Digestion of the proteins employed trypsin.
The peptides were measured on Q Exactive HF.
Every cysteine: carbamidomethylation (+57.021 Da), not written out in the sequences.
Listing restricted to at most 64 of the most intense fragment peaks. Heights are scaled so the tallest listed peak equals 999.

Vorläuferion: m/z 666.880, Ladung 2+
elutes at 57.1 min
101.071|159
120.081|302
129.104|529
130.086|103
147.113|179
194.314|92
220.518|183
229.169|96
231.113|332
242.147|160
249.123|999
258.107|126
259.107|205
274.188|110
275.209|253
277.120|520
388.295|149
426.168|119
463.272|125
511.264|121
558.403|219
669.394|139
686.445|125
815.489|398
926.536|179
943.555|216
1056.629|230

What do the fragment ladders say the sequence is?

The precursor sits at m/z 666.880 with charge 2+, so the neutral mass is 1331.745 Da.

y ions in order from the C-terminus, measured from water plus a proton (19.018):
y1 147.113: +128.095 = K
y2 275.209: +128.096 = K
y3 388.295: +113.086 = L/I
y5 558.403: +170.108 = possibly A + V, or G + L/I
y6 686.445: +128.042 = Q
y7 815.489: +129.044 = E
y8 943.555: +128.066 = Q
y9 1056.629: +113.074 = L/I
What is left from the last y ion to MH+: 276.12 = possibly E + F

Reading, N- to C-terminus: <276.12>LQEQ<170.108>LKK (unresolved stretches are given as masses). Read L as L or I.

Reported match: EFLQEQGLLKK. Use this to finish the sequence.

- EF: calculated 276.111, observed 276.12
- GL: calculated 170.106, observed 170.108
Calculated mass 1331.745 Da; observed 1331.745 Da.

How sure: confident
Fragment assignments:
y(1) 147.11
y(2) 275.21
y(3) 388.30
y(5) 558.40
y(6) 686.45
y(7) 815.49
y(8) 943.56
y(9) 1056.63
b(2) 277.12
y(1)-H2O 129.10
y(1)-NH3 130.09
y(8)-NH3 926.54
y(8)-H2O^2 463.27
b(2)-H2O 259.11
a(2) 249.12
int. QE 258.11
imm. Q 101.07
imm. F 120.08